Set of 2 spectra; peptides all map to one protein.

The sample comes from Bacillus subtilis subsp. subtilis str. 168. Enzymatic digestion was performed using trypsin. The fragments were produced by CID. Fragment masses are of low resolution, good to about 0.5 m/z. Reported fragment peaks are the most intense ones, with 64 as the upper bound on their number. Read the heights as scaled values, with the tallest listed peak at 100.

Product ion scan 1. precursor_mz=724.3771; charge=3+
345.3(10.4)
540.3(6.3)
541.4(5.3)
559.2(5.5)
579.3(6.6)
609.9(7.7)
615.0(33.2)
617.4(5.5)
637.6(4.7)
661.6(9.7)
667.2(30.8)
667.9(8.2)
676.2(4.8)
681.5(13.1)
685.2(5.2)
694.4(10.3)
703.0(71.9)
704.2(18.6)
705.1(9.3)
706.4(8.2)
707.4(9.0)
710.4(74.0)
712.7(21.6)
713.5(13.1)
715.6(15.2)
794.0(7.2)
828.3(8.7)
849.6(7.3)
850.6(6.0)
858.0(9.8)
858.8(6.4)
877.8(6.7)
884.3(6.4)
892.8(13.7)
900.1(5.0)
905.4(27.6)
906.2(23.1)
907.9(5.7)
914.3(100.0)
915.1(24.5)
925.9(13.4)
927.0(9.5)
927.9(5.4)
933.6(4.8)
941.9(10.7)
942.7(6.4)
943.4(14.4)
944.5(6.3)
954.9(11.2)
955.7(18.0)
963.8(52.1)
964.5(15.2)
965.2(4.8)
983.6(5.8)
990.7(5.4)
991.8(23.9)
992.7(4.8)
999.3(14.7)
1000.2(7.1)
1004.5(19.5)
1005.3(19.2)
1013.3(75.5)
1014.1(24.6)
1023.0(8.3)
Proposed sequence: [+43.0058]-EANVSFHDRLREITDVVK (0.85)
Matched peaks: 914.3 b15^2; 1013.3 b17^2; 963.8 b16^2; 615.0 y10^2; 667.2 y17^3; 943.4 b8; 345.3 y3; 858.0 y14^2; 828.3 b7; 944.5 b8+i

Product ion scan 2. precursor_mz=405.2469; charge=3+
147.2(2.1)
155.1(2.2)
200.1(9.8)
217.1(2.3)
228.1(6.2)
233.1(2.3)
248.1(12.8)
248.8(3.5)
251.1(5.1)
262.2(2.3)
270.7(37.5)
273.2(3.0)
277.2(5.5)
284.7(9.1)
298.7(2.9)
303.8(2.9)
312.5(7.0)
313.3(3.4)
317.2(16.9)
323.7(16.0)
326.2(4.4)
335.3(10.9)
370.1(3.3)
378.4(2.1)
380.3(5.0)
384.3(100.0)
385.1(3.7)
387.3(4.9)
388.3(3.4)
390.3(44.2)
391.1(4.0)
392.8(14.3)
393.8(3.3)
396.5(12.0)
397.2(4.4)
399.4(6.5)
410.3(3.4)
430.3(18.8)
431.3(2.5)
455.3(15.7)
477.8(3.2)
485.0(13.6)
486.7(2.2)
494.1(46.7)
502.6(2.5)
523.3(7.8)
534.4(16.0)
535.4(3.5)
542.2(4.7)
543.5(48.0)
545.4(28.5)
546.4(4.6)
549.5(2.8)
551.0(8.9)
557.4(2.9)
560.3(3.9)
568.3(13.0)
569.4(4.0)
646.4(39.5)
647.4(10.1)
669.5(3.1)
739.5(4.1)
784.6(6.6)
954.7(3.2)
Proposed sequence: [+57.0215]-AVRALTDLGIK (0.85)
Matched peaks: 384.3 b3; 543.5 y10^2; 494.1 y9^2; 646.4 y6; 545.4 y5; 430.3 y4; 317.2 y3; 534.4 b10^2 or y10-H2O^2; 323.7 y6^2; 455.3 b4; 392.8 b7^2; 485.0 y9-H2O^2; 568.3 b5; 335.3 b6^2; 647.4 y6+i; 200.1 a2; 284.7 b5^2; 784.6 b7; 228.1 b2; 380.3 y7^2; 546.4 y5+i; 569.4 b5+i; 385.1 b3+i; 954.7 b9; 477.8 b9^2; 669.5 b6; 273.2 y5^2; 431.3 y4+i; 147.2 y1

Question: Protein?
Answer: Transaldolase (tal, P19669).

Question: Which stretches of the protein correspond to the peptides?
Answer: EANVSFHDRLREITDVVK (35-52), AVRALTDLGIK (94-104).

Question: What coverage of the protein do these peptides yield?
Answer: The covered part amounts to 29 of 212 residues (14%).